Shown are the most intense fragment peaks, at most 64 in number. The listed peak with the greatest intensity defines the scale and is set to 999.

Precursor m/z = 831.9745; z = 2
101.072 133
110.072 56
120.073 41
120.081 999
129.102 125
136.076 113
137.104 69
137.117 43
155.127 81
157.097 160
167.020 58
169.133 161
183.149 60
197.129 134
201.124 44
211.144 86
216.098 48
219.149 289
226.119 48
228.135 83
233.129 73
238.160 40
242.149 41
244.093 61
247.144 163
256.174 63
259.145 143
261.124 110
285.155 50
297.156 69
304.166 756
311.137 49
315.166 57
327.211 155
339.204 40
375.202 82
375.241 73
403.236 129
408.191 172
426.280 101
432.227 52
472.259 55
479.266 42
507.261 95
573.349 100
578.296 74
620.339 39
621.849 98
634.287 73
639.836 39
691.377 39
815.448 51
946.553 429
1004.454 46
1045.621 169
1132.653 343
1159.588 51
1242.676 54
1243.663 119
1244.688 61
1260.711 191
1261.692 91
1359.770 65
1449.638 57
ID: GVFVQSVLPYFVATK(+8) 99%
PTMs: a heavy SILAC label on K15 | Chemical formula: C75[13C]6H123N15[15N]2O20 | Matched intensity: 77% | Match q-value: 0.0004 | Order not shown by the fragments: G1-V2, L8-Y10
Peak assignments:
101.072 133 imm Q
110.072 56 n/a
120.073 41 n/a
120.081 999 imm F
129.102 125 a(2)
136.076 113 imm Y
137.104 69 n/a
137.117 43 y(1)-H2O
155.127 81 y(1)
157.097 160 b(2)
167.020 58 n/a
169.133 161 n/a
183.149 60 internal LP-CO
197.129 134 n/a
201.124 44 n/a
211.144 86 internal LP
216.098 48 internal QS
219.149 289 internal VF-CO
226.119 48 n/a
228.135 83 internal VQ
233.129 73 internal PY-CO
238.160 40 y(2)-H2O
242.149 41 n/a
244.093 61 n/a
247.144 163 internal VF
256.174 63 y(2)
259.145 143 n/a
261.124 110 internal PY
285.155 50 n/a
297.156 69 internal VQS-H2O
304.166 756 b(3)
311.137 49 internal YF
315.166 57 internal VQS
327.211 155 y(3)
339.204 40 n/a
375.202 82 internal FVQ
375.241 73 a(4)
403.236 129 b(4)
408.191 172 internal PYF
426.280 101 y(4)
432.227 52 n/a
472.259 55 n/a
479.266 42 n/a
507.261 95 internal PYFV
573.349 100 y(5)
578.296 74 internal PYFVA
620.339 39 n/a
621.849 98 y(11)-H2O 2+
634.287 73 n/a
639.836 39 n/a
691.377 39 n/a
815.448 51 y(7)-H2O
946.553 429 y(8)
1004.454 46 n/a
1045.621 169 y(9)
1132.653 343 y(10)
1159.588 51 n/a
1242.676 54 n/a
1243.663 119 n/a
1244.688 61 n/a
1260.711 191 y(11)
1261.692 91 n/a
1359.770 65 y(12)
1449.638 57 n/a

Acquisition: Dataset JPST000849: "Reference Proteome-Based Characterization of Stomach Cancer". Source species: Homo sapiens. Gastric cancer cell lysates mixed with a heavy SILAC-labelled reference proteome, digested, peptides fractionated, and fractions analysed by LC-MS/MS on a Q Exactive. The sample: strain: SNU-1; material: cells; health: stomach cancer; fraction: fraction 7. The protease used was trypsin. Peptides were fragmented with HCD and the spectra were recorded on Q Exactive.